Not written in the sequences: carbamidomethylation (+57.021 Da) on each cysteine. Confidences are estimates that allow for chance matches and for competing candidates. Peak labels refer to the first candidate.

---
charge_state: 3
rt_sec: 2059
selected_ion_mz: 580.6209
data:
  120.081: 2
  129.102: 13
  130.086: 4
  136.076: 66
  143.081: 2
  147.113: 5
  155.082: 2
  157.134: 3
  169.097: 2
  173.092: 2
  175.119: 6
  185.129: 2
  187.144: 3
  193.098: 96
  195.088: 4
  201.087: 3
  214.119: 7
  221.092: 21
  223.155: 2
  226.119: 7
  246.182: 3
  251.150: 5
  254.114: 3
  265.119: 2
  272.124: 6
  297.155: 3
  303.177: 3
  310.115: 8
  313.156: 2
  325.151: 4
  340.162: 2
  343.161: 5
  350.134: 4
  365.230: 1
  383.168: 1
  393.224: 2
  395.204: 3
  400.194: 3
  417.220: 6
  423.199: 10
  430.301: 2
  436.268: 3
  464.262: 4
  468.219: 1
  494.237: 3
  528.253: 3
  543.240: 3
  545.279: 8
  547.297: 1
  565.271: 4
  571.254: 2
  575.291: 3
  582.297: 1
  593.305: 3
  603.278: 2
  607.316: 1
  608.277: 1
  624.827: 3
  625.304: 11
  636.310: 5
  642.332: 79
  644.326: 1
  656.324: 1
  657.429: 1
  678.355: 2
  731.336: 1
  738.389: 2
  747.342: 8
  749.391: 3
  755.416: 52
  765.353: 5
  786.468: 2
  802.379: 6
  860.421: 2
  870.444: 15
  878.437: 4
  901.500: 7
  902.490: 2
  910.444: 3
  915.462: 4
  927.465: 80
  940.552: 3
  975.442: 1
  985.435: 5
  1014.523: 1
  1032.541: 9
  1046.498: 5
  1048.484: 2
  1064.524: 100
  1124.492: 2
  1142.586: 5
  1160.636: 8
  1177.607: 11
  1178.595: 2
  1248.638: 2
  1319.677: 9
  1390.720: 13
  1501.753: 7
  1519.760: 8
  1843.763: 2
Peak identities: 175.12: y1; 303.18: y2; 417.22: y3; 545.28: y4; 642.33: y5; 755.42: y6; 870.44: y7; 927.47: y8; 1064.52: y9; 1177.61: y10; 1248.64: y11; 624.83: y11²⁺; 1319.68: y12; 1390.72: y13; 1519.76: y14; 221.09: b2; 350.13: b3; 985.44: b10; 400.19: y3-NH3; 528.25: y4-NH3; 625.30: y5-NH3; 313.16: y5-NH3²⁺; 738.39: y6-NH3; 910.44: y8-NH3; 1501.75: y14-H2O; 193.10: a2; 143.08: int. AA; 157.13: int. AL-CO; 173.09: int. EA-CO; 185.13: int. AL; 195.09: int. HG; 201.09: int. EA; 214.12: int. AAA; 223.16: int. LH-CO; 226.12: int. PQ; 251.15: int. LH; 254.11: int. EAA-H2O; 272.12: int. EAA; 310.12: int. HGD; 340.16: int. PQN; 343.16: int. EAAA; 393.22: int. AALH; 423.20: int. LHGD; 468.22: int. PQNQ; 136.08: Imm-Y
Suggested sequence: GYEAAALHGDIPQNQR
Match probability: 99%
PTMs: none
Theoretical neutral mass: 1738.8387 Da
Mass error: +1.2 ppm
Backbone bonds with an ion: 14 of 15
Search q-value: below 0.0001
Order taken from the database: G1-Y2
Another precursor seems to contribute: KMDEVQALVK/2 at m/z 580.82, with 147.11: y1; 246.18: y2; 430.30: y4; 603.28: b5; 657.43: y6; 731.34: b6; 786.47: y7; 802.38: b7; 901.50: y8; 915.46: b8; 1014.52: b9; 1032.54: y9

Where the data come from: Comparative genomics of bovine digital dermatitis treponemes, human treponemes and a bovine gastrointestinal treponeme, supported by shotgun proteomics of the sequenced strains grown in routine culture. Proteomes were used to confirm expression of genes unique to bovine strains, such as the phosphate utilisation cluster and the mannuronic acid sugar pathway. The digest was prepared with trypsin. Instrument used: Q Exactive.